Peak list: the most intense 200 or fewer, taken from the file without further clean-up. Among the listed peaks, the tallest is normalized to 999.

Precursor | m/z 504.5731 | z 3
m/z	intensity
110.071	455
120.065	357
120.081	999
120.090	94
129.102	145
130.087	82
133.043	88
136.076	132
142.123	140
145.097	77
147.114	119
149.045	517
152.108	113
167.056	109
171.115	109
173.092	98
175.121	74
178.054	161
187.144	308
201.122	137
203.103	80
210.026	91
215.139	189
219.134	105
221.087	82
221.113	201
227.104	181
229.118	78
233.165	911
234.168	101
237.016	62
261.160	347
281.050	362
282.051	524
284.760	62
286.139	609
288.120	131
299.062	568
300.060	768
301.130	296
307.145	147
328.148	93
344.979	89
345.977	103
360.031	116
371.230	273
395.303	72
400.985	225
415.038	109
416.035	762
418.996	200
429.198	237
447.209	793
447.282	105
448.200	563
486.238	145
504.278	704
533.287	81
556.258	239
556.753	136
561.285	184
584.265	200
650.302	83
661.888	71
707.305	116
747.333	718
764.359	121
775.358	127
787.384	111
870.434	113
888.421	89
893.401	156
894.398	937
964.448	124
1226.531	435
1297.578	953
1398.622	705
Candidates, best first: {"LTADFAEDKDVC[Carbamidomethyl]K": "99%"}
Mods: carbamidomethylation on C12
Calculated monoisotopic mass: 1510.6974 Da
Backbone bonds with an ion: 9 of 12
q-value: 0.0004
Protein match: Albumin (ALB, P02769)
Protein positions: 328-340
Peptide ends: one end was not made by the enzyme
Order taken from the database: D8-V11
Ions assigned:
- y1+, 147.114
- y2+, 307.145
- y6+, 764.359
- y7+, 893.401
- y7++, 447.209
- y8+, 964.448
- y9++, 556.258
- y10+, 1226.531
- y11+, 1297.578
- y12+, 1398.622
- b2+, 215.139
- y1-H2O+, 129.102
- y1-NH3+, 130.087
- y6-NH3+, 747.333
- a2+, 187.144
- int TAD, 288.120
- imm(F), 120.081
- imm(C(cam)), 133.043

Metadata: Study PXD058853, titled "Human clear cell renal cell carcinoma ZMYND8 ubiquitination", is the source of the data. organism=Homo sapiens. 293T cells expressing HA- or Flag-tagged ZMYND8, ubiquitin and SPOP; anti-HA/anti-Flag agarose pull-down, SDS elution, trypsin digestion; EASY-nLC 1200 reversed-phase nanoLC, Orbitrap Exploris 480, HCD MS/MS, data-dependent acquisition. The sample: strain: HEK293T; material: cell lysate immunoprecipitate; genotype: overexpression of tagged ZMYND8, ubiquitin and SPOP. Digestion: trypsin. Processing: isotope clusters collapsed and converted to charge 1; other peaks left as measured.